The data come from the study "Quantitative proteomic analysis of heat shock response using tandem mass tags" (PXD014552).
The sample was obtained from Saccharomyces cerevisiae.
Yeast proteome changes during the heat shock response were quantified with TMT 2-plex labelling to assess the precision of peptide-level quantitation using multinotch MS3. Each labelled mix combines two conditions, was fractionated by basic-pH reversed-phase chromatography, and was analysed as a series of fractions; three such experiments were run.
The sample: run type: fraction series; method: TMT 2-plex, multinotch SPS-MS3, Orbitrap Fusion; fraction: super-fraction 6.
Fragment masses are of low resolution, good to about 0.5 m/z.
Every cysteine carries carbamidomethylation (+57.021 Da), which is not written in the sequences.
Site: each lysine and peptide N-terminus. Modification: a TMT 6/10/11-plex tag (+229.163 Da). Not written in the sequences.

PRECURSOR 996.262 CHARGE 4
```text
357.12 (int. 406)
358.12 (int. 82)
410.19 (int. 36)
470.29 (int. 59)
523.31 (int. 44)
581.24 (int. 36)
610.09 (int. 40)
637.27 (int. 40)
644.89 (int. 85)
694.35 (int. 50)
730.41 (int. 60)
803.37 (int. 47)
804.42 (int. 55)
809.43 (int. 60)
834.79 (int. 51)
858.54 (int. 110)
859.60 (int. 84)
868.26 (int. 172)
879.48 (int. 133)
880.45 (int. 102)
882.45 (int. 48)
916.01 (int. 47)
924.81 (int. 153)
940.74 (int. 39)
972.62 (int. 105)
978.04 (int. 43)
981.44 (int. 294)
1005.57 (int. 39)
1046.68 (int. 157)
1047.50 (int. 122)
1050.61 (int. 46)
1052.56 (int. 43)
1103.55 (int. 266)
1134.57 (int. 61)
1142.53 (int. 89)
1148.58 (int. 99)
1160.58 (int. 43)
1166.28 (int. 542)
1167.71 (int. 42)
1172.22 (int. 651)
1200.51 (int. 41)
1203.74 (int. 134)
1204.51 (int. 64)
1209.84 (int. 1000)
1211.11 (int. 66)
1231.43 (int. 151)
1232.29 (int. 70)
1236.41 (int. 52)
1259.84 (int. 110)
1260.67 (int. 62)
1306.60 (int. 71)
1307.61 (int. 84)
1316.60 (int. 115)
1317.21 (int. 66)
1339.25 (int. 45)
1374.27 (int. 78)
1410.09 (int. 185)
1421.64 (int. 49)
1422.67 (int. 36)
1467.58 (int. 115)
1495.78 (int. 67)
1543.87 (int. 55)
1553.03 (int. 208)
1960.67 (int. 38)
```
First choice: not identified
Observed mass: 3981.019 Da